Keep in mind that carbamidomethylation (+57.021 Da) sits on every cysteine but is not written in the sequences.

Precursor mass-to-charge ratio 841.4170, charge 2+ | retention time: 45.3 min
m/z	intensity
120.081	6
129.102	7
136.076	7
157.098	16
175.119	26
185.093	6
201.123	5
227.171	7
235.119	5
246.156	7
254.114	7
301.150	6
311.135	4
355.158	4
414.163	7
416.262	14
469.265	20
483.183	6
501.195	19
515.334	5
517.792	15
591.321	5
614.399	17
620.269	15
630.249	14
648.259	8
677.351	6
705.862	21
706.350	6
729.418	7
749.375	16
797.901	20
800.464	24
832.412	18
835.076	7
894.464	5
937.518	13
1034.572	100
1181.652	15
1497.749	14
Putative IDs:
1. SPSGGDFPHADVVAVAR [99%]
Modified residues: none
Calculated mass: 1680.8220 Da
Mass error: -1.5 ppm
Backbone bonds with an ion: 14 of 16
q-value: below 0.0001
Species: Myxococcus xanthus
Precursor neutral mass: 1680.819 Da
Interpreted peaks: 120.081 -> imm. F, 157.098 -> a2, 175.119 -> y1, 185.093 -> b2, 235.119 -> int. PH, 246.156 -> y2, 254.114 -> b3-H2O, 311.135 -> b4-H2O, 414.163 -> int. PSGGD, 416.262 -> y4, 469.265 -> y9^2, 483.183 -> b6-H2O, 501.195 -> b6, 515.334 -> y5, 517.792 -> y10^2, 591.321 -> y11^2, 614.399 -> y6, 620.269 -> a7, 630.249 -> b7-H2O, 648.259 -> b7, 677.351 -> y13^2, 705.862 -> y14^2, 729.418 -> y7, 749.375 -> y15^2, 797.901 -> y16^2, 800.464 -> y8, 832.412 -> p-H2O^2, 937.518 -> y9, 1034.572 -> y10, 1181.652 -> y11, 1497.749 -> y15

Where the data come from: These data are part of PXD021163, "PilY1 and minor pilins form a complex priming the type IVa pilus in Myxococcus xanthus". In terms of species, the sample is from Myxococcus xanthus DK 1622. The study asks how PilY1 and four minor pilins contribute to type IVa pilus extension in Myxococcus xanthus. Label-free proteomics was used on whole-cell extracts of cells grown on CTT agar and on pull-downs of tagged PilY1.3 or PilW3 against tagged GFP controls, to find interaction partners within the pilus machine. Sample details: strain: DK1622 derivative. For digestion, trypsin was used. The measurements were made on Q Exactive.